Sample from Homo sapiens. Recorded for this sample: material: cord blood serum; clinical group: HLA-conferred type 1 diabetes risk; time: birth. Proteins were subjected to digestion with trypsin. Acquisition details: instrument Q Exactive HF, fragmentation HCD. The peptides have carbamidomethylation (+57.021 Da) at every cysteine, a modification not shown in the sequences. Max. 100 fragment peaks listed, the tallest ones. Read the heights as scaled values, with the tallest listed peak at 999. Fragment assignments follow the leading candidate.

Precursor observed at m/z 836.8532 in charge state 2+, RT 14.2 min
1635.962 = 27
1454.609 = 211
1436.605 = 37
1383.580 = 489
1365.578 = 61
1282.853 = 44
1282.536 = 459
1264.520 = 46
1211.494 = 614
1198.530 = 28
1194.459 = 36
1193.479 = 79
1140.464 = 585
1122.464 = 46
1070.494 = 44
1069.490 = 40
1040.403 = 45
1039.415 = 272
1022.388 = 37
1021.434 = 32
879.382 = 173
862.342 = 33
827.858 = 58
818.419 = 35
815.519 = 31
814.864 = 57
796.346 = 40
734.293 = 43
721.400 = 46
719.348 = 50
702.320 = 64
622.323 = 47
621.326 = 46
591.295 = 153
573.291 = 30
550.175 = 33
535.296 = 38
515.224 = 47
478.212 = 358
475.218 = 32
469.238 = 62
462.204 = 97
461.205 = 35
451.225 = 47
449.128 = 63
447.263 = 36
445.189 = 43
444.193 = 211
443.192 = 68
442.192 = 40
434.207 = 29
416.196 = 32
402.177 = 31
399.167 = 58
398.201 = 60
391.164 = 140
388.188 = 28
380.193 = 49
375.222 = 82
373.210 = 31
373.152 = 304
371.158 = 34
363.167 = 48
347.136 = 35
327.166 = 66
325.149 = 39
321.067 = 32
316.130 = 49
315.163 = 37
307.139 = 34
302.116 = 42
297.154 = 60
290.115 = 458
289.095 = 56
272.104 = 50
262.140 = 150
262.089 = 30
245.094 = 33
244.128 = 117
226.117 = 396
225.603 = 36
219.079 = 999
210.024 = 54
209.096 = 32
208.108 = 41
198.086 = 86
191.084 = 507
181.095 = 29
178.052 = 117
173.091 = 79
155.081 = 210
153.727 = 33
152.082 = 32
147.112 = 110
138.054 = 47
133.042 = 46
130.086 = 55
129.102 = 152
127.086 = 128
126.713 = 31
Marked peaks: 147.11 [y1], 262.14 [y2], 478.21 [y4], 591.30 [y5], 719.35 [y6], 879.38 [y7], 1039.42 [y8], 1140.46 [y9], 1211.49 [y10], 1383.58 [y12], 1454.61 [y13], 219.08 [b2], 290.12 [b3], 391.16 [b4], 462.20 [b5], 1282.54 [b12], 129.10 [y1-H2O], 130.09 [y1-NH3], 244.13 [y2-H2O], 573.29 [y5-H2O], 702.32 [y6-NH3], 1022.39 [y8-NH3], 1122.46 [y9-H2O], 1193.48 [y10-H2O], 1194.46 [y10-NH3], 1365.58 [y12-H2O], 1436.61 [y13-H2O], 155.08 [b2-CH4SO], 226.12 [b3-CH4SO], 272.10 [b3-H2O], 327.17 [b4-CH4SO], 373.15 [b4-H2O], 398.20 [b5-CH4SO], 444.19 [b5-H2O], 469.24 [b6-CH4SO], 515.22 [b6-H2O], 1264.52 [b12-H2O], 191.08 [a2], 363.17 [a4], 434.21 [a5], 173.09 [internal AT], 289.10 [internal CQ], 315.16 [internal AATA], 321.07 [internal CC], 402.18 [internal CQL], 445.19 [internal LSED], 550.18 [internal TCCQ], 133.04 [imm. C(cam)]
Proposed peptide: M(ox)AATAATCCQLSEDK 99%
Modifications: oxidation on M1
Formula: C64H109N19O27S3
Calculated mass: 1671.6902 Da
Matched intensity: 78%
Cleavages seen: 13 of 14
From protein: Alpha-fetoprotein (AFP, P02771)
Organism: Homo sapiens
Precursor neutral mass: 1671.692 Da
Residues whose order the peaks leave open: M1-A2